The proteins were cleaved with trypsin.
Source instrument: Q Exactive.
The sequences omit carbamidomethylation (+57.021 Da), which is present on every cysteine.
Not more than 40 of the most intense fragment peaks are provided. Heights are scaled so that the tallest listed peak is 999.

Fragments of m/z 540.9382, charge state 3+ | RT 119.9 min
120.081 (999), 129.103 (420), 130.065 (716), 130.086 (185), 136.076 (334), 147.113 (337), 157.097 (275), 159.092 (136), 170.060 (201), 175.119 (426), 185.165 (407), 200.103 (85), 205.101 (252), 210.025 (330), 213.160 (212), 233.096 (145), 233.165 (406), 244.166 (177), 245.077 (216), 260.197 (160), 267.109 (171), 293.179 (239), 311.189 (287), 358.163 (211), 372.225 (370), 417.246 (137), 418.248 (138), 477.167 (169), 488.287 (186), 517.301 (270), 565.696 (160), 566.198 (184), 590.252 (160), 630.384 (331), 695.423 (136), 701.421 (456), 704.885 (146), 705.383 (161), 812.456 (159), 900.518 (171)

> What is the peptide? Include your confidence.
TMDELMAQAIEQIK
Certainty: 0.99

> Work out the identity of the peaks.
129.103 is y1-18; 130.086 is y1-17; 147.113 is y1; 205.101 is a2; 233.096 is b2; 260.197 is y2; 358.163 is internal DEL; 477.167 is b4; 517.301 is y4; 590.252 is b5; 630.384 is y5; 701.421 is y6; 812.456 is y7-17; 900.518 is y8

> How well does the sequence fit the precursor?
The theoretical m/z is 540.9372, which gives an error of +1.8 ppm.

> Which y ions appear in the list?
y1, y2, y4, y5, y6 and y8.

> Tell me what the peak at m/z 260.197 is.
For m/z 260.197, the assignment is y2: the last 2 residues (IK), charge 1+.